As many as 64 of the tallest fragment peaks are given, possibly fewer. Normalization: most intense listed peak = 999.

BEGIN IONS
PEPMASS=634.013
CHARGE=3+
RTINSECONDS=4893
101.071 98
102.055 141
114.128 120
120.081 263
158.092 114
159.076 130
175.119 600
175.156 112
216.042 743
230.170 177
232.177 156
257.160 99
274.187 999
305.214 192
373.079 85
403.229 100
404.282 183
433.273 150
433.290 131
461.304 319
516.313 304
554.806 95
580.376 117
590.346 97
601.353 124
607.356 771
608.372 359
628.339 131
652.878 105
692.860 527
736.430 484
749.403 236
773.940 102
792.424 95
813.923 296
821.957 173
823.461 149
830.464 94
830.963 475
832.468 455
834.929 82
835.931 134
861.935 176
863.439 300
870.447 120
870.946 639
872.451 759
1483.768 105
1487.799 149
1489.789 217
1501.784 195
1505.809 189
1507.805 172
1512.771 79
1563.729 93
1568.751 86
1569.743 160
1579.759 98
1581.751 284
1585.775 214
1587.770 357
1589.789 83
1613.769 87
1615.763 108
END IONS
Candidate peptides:
1) [+304.2071]-QK[+304.2071]Y[+79.9663]FELEVR: very strong, 99%
Modified residues: a TMTpro tag on the N-terminus, a TMTpro tag on K2 and phosphorylation on Y3; Monoisotopic mass: 1899.0152 Da; Precursor neutral mass: 1899.017 Da
Interpreted peaks: 101.071 [imm. Q], 102.055 [imm. E], 120.081 [imm. F], 158.092 [y(1)-NH3+], 175.119 [y(1)+], 216.042 [imm. Y(ph)], 257.160 [y(2)-NH3+], 274.187 [y(2)+], 305.214 [whole tag], 403.229 [y(3)+], 433.273 [b(1)+], 433.290 [b(2)++], 516.313 [y(4)+], 554.806 [b(3)++], 601.353 [prec-H3PO4+++], 628.339 [b(4)++], 692.860 [b(5)++], 749.403 [b(6)++], 792.424 [y(6)+], 813.923 [b(7)++]

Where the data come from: Species: Homo sapiens. Urea lysis, reduction/alkylation, trypsin digestion, C18 desalting, TMTpro labelling and pooling, anti-phosphotyrosine (4G10, PT-66) immunoprecipitation plus Fe-NTA enrichment; 140-min C18 nanoLC gradient, DDA on Orbitrap Exploris 480. Sample details: material: cultured cancer cells; medium: RPMI-1640 with 10% FBS; extract: phosphotyrosine peptide immunoprecipitation then Fe-NTA enrichment. Digestion: trypsin. Mass spectrometer Orbitrap Exploris 480, fragmentation HCD.